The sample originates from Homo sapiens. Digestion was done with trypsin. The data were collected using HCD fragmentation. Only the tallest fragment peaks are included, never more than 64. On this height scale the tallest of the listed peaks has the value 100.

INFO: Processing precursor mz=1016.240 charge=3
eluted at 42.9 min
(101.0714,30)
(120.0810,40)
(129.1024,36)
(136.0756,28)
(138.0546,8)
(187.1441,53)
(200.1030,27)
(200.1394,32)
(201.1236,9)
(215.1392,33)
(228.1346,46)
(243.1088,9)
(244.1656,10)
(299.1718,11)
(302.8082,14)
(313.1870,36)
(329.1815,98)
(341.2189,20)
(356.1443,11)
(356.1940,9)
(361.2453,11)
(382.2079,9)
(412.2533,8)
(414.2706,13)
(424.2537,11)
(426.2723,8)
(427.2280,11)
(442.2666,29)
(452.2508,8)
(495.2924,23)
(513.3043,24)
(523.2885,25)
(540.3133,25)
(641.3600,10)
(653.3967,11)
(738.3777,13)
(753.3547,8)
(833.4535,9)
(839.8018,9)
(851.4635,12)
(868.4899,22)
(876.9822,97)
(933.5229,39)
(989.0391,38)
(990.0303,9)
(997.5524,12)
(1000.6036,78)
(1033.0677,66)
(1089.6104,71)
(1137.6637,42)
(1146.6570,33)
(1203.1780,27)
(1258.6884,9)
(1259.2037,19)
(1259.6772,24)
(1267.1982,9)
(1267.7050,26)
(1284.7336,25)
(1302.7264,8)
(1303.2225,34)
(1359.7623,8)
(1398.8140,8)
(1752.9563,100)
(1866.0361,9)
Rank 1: TLNLAQNLLAQLPEELFHPLTSLQTLK with an M+1 precursor
Confidence in the match: probable
Other candidates: none close
Mods: none; Molecular formula: C139H229N35O41; Intensity explained: 84%; Bond coverage: 14 of 26; Protein's organism: Homo sapiens; Observed mass: 3045.698 Da (M+1 peak)
Assignments: 1752.9563: y15, 329.1815: b3, 876.9822: y15^2, 1000.6036: y9, 1089.6104: y19^2, 1033.0677: y18^2, 187.1441: a2, 228.1346: int. LN, 1137.6637: y10, 120.0810: immonium F, 933.5229: y16^2, 989.0391: y17-NH3^2, 129.1024: y1-H2O, 313.1870: int. LAQ, 1303.2225: y23^2+i, 215.1392: b2, 200.1394: int. LN-CO, 101.0714: immonium Q, 442.2666: b4, 200.1030: int. AQ, 1203.1780: y21^2, 1267.7050: y11-NH3, 1284.7336: y11, 513.3043: b5, 495.2924: b5-H2O, 868.4899: b8, 341.2189: int. LNL, 738.3777: b7-NH3, 414.2706: a4, 851.4635: b8-NH3, 997.5524: y17^2, 299.1718: int. NLA, 427.2280: int. NLAQ, 424.2537: b4-H2O, 356.1443: int. PEE, 361.2453: y3, 641.3600: b6, 356.1940: int. QNL, 1258.6884: y22-NH3^2, 243.1088: int. QN, 1866.0361: y16, 1267.1982: y22^2, 201.1236: int. SL, 426.2723: int. LLAQ, 1302.7264: y23^2, 753.3547: int. PEELFH, 412.2533: int. LNLA